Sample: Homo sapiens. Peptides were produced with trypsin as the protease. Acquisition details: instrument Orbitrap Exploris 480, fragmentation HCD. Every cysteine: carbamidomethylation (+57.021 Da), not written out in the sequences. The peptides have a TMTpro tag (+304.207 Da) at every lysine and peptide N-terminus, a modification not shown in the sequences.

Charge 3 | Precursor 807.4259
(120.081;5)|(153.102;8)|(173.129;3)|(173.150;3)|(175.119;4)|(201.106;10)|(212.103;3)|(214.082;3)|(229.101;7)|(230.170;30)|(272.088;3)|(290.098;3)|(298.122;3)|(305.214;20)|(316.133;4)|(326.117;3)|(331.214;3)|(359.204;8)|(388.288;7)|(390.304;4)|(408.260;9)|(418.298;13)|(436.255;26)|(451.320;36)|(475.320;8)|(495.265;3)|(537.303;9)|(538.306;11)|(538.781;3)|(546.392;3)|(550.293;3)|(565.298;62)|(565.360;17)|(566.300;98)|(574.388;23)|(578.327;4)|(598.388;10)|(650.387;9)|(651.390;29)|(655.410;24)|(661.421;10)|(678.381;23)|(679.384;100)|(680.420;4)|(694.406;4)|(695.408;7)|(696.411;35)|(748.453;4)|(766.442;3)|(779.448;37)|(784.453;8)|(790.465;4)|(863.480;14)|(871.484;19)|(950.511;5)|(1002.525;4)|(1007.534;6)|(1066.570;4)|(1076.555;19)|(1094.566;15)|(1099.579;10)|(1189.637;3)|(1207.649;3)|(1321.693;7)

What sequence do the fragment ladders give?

Taking the precursor at m/z 807.4259 with its charge of 3+, we get a neutral mass of 2419.256 Da.

Start at 19.018 (water plus a proton) and follow the y series from the C-terminus:
y1 451.320: +432.302 = K(+304.21)
y2 598.388: +147.068 = F
y3 655.410: +57.022 = G
y4 784.453: +129.043 = E
y5 871.484: +87.031 = S
y6 1002.525: +131.041 = M
y7 1099.579: +97.054 = P
Taking the last y ion from MH+ leaves 1320.68 = a gap, not read here

Reading from the N-terminal end, the b series starts at a proton (1.007):
b1 418.298: +417.291 = L/I with the terminal +304.21
b2 475.320: +57.022 = G
b3 574.388: +99.068 = V
b4 661.421: +87.033 = S
b5 748.453: +87.032 = S
b6 863.480: +115.027 = D
b7 950.511: +87.031 = S
b8 1007.534: +57.023 = G
b9 1094.566: +87.032 = S
b10 1207.649: +113.083 = L/I
b11 1321.693: +114.044 = N

The peptide assignment is IGVSSDSGSINPMSEGFK, for which the calculated mass is 2419.255 Da. The ladders do not distinguish L from I.

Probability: 99%
Labelled peaks:
y1 451.32
y3 655.41
b3 574.39
cleaved tag 305.21
b9-H2O 1076.56
y5 871.48
b9 1094.57
b6 863.48
b1 418.30
b4 661.42
y2 598.39
y7 1099.58
b2 475.32
y4 784.45
b11 1321.69
b8 1007.53
F immonium 120.08
b7 950.51
a9 1066.57
b5 748.45
a1 390.30
y6 1002.53
int PMS 316.13
a3 546.39
int PMS-H2O 298.12
int SSD-H2O 272.09
b10 1207.65
y7++ 550.29
b10-H2O 1189.64
y4-H2O 766.44
int SSD 290.10